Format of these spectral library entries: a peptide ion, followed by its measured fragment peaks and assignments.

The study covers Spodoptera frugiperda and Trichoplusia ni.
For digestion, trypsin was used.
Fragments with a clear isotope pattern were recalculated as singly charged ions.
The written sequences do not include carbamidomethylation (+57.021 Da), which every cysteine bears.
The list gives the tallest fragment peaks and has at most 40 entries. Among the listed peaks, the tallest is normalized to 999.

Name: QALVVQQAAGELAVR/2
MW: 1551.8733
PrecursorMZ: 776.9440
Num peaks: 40
129.1022 152
147.1127 43
155.0818 47
157.0968 44
172.1071 42 a2
175.1188 46 y1
182.0934 47 b2-H2O
185.1650 54 int. LV-CO
200.1030 187 b2
213.1589 43 int. LV
234.1244 130
244.1669 59
262.1208 49
295.1775 41 b3-H2O
296.1606 53 b3-NH3
313.1877 370 b3
394.2461 59 b4-H2O
395.2289 116 b4-NH3
412.2563 139 b4
458.3079 59 y4
644.3759 156 y6
715.4097 193 y7
739.3643 52
758.4055 104
786.4498 275 y8
810.3936 49
881.4503 109
897.4893 46 y9-NH3
914.5118 474 y9
1025.5370 130 y10-NH3
1028.5408 63
1029.5295 56
1042.5658 827 y10
1141.6362 999 y11
1240.7150 311 y12
1241.7025 158
1283.5623 52
1291.6536 58
1353.7906 115 y13
1534.8726 308
Match probability: 99%

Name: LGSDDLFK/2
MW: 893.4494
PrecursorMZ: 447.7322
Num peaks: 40
120.0811 93 imm(F)
129.1024 45 y1-H2O
130.0865 23 y1-NH3
143.1182 67 a2
147.1131 67 y1
157.1338 23
167.0558 31
171.1130 94 b2
189.0875 27
263.1394 922
276.1709 29 y2-H2O
294.1816 251 y2
318.0935 90 int. SDD
359.0288 57
360.0290 70
361.0264 372
375.1149 98 int. GSDD
403.1827 28
407.2654 99 y3
431.1781 45 int. SDDL
442.1940 25
443.1802 23
444.2923 37
460.2051 81 a5
470.1885 51 b5-H2O
474.3029 38
477.1644 26
488.1986 111 b5
522.2931 106 y4
531.3258 88
575.3513 46
590.2505 26
607.2723 31
617.2581 37
635.2670 39
637.3201 61 y5
678.3929 76
724.3523 260 y6
763.3621 138 y7-H2O
781.3737 999 y7
Match probability: 99%

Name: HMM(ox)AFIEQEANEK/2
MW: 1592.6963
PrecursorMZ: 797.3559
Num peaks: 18
145.9677 145
147.1134 176 y1
149.2295 151
178.2083 364
193.1080 388
241.1111 187 a2
269.1076 999 b2
334.1329 275
398.1384 218 b3-H2O
461.2378 305 y4
487.1753 187 b4
634.2457 243 b5
960.4625 270 y8
975.2761 198
1107.5303 192 y9
1178.5798 269 y10
1261.6030 335 y11-CH4SO
1326.6038 252
Match probability: 98%